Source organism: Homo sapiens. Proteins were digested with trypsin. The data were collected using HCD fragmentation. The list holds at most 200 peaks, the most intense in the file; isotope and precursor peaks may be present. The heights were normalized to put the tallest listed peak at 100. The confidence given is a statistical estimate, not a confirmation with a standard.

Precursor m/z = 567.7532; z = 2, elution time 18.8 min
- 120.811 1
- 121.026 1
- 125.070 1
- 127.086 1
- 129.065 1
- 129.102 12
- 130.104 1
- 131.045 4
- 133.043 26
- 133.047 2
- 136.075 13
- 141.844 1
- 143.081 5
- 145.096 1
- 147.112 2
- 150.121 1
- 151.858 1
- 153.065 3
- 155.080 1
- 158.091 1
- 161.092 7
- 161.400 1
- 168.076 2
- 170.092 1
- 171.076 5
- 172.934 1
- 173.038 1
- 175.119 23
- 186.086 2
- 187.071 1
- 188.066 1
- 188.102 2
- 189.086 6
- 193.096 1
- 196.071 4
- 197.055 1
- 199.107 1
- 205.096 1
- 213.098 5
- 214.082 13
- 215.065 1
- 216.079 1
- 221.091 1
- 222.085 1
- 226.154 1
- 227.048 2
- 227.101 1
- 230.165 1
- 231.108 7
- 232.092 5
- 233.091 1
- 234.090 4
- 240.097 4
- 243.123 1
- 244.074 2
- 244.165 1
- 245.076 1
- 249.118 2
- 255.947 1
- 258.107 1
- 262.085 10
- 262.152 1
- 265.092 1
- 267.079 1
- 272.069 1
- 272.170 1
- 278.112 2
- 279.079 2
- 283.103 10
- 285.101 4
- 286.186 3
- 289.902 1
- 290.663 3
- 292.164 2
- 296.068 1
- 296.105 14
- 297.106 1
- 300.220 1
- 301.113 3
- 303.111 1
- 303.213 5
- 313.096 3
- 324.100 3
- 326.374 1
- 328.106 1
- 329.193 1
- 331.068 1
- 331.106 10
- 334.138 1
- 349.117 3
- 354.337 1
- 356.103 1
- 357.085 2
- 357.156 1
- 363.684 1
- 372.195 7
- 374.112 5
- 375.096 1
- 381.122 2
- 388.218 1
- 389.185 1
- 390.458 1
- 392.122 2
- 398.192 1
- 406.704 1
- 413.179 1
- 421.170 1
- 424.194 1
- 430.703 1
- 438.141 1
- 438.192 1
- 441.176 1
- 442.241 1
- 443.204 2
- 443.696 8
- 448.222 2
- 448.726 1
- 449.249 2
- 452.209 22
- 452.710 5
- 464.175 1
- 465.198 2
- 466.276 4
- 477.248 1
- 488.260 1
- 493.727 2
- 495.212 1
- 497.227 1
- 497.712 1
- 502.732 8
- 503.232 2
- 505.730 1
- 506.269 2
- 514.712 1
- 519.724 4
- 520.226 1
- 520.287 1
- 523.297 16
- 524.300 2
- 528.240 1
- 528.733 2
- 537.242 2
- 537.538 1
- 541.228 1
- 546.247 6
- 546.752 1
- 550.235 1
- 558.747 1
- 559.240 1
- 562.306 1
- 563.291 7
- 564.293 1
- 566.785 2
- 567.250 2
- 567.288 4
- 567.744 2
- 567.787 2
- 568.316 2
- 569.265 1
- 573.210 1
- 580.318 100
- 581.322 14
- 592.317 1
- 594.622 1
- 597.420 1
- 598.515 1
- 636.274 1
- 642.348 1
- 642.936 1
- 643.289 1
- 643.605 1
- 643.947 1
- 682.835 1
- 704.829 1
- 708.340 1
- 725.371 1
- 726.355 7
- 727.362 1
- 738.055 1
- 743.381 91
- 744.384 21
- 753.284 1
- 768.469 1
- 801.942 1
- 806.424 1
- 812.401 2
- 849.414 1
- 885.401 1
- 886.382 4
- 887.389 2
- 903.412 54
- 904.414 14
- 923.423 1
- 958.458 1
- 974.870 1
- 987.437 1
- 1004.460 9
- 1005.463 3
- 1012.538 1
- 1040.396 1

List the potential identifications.
[Carbamyl]-STC[Carbamidomethyl]YGGYKR [very high, 99%]

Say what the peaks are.
131.05: b1
133.04: immonium C(cam)
136.08: immonium Y
158.09: y1-NH3
175.12: y1
193.10: int. YG-CO
214.08: b2-H2O
221.09: int. YG
232.09: b2
234.09: int. TC[Carbamidomethyl]-CO
244.07: int. TC[Carbamidomethyl]-H2O
245.08: int. TC[Carbamidomethyl]-H2O 13C
262.09: int. TC[Carbamidomethyl]
262.15: y4(2+)
278.11: int. YGG
286.19: y2-NH3
290.66: y5(2+)
292.16: int. YK
296.11: int. C[Carbamidomethyl]Y-CO
297.11: int. C[Carbamidomethyl]Y-CO 13C
303.21: y2
324.10: int. C[Carbamidomethyl]Y
363.68: y6-NH3(2+)
372.20: y6(2+)
374.11: b3-H2O
381.12: int. C[Carbamidomethyl]YG
392.12: b3
438.14: int. C[Carbamidomethyl]YGG
441.18: int. YGGY
443.70: y7-NH3(2+)
449.25: y3-NH3
452.21: y7(2+)
452.71: y7(2+) 13C
466.28: y3
493.73: y8-H2O(2+)
502.73: y8(2+)
503.23: y8(2+) 13C
506.27: y4-NH3
523.30: y4
524.30: y4 13C
558.75: p-H2O(2+)
559.24: p-NH3(2+)
563.29: y5-NH3
564.29: y5-NH3 13C
580.32: y5
581.32: y5 13C
726.36: y6-NH3
727.36: y6-NH3 13C
743.38: y6
744.38: y6 13C
886.38: y7-NH3
887.39: y7-NH3 13C
903.41: y7
904.41: y7 13C
987.44: y8-NH3
1004.46: y8
1005.46: y8 13C

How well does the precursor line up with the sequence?
Error in ppm: -0.5 (calculated m/z 567.7535).

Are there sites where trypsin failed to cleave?
1 skipped, after K8.

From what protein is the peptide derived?
Fibrillin-1 (FBN1, P35555), residues 659 to 667.